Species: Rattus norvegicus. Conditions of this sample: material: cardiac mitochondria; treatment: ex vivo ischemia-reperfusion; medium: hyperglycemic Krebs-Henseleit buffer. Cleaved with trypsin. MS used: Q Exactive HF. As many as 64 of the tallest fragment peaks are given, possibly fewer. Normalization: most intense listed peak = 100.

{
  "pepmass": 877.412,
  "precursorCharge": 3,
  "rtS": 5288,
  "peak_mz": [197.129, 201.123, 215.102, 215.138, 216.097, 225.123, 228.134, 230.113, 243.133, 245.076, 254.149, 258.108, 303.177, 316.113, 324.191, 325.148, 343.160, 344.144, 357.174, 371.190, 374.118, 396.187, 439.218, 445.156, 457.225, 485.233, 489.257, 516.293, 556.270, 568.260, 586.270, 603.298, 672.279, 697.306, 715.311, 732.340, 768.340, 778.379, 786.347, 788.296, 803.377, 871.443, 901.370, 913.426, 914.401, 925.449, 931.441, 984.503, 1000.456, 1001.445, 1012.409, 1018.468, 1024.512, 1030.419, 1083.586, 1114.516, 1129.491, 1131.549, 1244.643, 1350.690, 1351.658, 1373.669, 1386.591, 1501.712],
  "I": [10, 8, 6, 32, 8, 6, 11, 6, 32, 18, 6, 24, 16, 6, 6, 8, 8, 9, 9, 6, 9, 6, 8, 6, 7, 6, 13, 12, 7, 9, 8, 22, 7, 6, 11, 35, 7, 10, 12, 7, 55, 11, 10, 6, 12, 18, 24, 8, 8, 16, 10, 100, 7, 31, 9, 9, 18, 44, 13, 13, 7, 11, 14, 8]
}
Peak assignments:
LS internal: 201.123
VD internal: 215.102
a(2): 215.138
SQ internal: 216.097
b(2)-18: 225.123
VQ internal: 228.134
QE-28 internal: 230.113
b(2): 243.133
DE internal: 245.076
QE internal: 258.108
y(2): 303.177
EAD internal: 316.113
b(3)-18: 324.191
VDE internal: 344.144
EVQ internal: 357.174
QEL internal: 371.190
DEE internal: 374.118
b(4)-18: 439.218
DEEA internal: 445.156
b(4): 457.225
y(3): 489.257
b(5)-18: 568.260
b(5): 586.270
y(4): 603.298
b(6)-18: 697.306
b(6): 715.311
y(5): 732.340
b(7)-18: 768.340
b(7): 786.347
y(6): 803.377
b(8): 901.370
y(7)-18: 913.426
y(7)-17: 914.401
y(7): 931.441
y(8)-18: 1000.456
y(8)-17: 1001.445
b(9)-18: 1012.409
y(8): 1018.468
b(9): 1030.419
y(9)-17: 1114.516
b(10): 1129.491
y(9): 1131.549
y(10): 1244.643
y(11): 1373.669
b(12): 1386.591
y(12): 1501.712
Best match: ELVDEEADEVQELLSQAENWQR
Match probability: 0.99
Modified residues: none
Formula: C111H172N30O44
Intensity explained: 82%
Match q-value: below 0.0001
Order taken from the database: E1-L2, V3-D4, Q21-R22